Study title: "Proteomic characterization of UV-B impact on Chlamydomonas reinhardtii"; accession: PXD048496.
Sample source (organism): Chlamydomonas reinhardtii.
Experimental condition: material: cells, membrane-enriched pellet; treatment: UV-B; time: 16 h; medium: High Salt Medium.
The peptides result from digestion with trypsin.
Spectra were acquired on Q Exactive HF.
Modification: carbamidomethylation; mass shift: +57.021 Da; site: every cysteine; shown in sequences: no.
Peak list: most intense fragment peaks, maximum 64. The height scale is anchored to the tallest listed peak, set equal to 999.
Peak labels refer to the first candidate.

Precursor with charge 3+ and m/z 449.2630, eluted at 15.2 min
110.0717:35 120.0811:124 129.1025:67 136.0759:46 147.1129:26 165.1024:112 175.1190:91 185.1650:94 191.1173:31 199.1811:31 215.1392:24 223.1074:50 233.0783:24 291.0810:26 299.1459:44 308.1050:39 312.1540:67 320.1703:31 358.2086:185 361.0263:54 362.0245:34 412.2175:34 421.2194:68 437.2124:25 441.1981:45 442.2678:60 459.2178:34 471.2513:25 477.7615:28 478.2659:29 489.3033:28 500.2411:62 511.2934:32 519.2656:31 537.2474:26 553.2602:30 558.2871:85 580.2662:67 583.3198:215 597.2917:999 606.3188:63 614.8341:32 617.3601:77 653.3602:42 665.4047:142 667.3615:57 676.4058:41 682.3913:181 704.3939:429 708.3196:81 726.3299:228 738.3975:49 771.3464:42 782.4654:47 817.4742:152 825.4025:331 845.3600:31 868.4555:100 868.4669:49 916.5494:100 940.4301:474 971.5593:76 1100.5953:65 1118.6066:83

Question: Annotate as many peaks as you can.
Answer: 147.1129: y1 +K, 489.3033: y4 +DKV, 617.3601: y6 +GA, 704.3939: y7 +S, 817.4742: y8 +I, 916.5494: y9 +V, 1100.5953: b11, 129.1025: y1-H2O, 412.2175: b4-H2O

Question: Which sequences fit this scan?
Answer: NTTLVISGADKVK
Match probability: 99%

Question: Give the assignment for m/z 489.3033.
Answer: The peak at m/z 489.3033 is assigned to y4, which represents the last 4 residues (DKVK), charge 1+.